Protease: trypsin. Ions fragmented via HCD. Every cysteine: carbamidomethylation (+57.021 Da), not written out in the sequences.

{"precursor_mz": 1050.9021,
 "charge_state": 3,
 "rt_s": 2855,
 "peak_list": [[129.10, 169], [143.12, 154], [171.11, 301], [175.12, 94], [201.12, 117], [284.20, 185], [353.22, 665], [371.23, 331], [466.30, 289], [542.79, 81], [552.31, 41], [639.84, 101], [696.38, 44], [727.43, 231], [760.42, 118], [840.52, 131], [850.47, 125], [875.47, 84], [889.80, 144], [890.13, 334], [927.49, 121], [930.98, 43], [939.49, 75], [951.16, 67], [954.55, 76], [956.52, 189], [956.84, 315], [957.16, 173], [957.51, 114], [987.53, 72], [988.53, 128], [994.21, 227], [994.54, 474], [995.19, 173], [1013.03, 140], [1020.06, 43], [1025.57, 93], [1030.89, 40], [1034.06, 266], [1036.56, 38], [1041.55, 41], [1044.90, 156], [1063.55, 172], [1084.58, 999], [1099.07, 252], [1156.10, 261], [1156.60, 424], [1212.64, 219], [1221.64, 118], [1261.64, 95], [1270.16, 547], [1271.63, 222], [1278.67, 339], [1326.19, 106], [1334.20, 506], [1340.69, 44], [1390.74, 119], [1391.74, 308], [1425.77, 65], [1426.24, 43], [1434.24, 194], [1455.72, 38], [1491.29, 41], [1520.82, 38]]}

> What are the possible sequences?
AVISIKDLNATFQTEKIGHPHGLQITYR
Conf.: 99%

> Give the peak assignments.
143.12 a2; 171.11 b2; 175.12 y1; 201.12 int. IS; 284.20 b3; 353.22 b4-H2O; 371.23 b4; 466.30 b5-H2O; 542.79 y9++; 552.31 y4; 639.84 y11++; 696.38 y12++; 727.43 b7; 760.42 y13++; 840.52 b8; 850.47 y7; 875.47 y15++; 930.98 y16-NH3++; 939.49 y16++; 954.55 b9; 956.52 b18-H2O++; 987.53 y8; 1013.03 y17++; 1034.06 b19++; 1044.90 precursor-H2O+++; 1063.55 y18++; 1084.58 y9; 1099.07 y19++; 1156.10 y20++; 1156.60 y20++ iso1; 1212.64 y21++; 1221.64 y10; 1261.64 y11-NH3; 1270.16 y22++; 1278.67 y11; 1334.20 y23++; 1390.74 y24++; 1391.74 y12; 1434.24 y25++

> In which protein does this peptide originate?
Arf-GAP with dual PH domain-containing protein 2 (ADAP2, Q9NPF8), residues 176 to 203.

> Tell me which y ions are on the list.
y1, y4, y7, y8, y9, y10, y11, y12, y13, y15, y16, y17, y18, y19, y20, y21, y22, y23, y24 and y25.

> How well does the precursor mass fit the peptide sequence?
Theoretical m/z = 1050.9068, thus error = -4.5 ppm.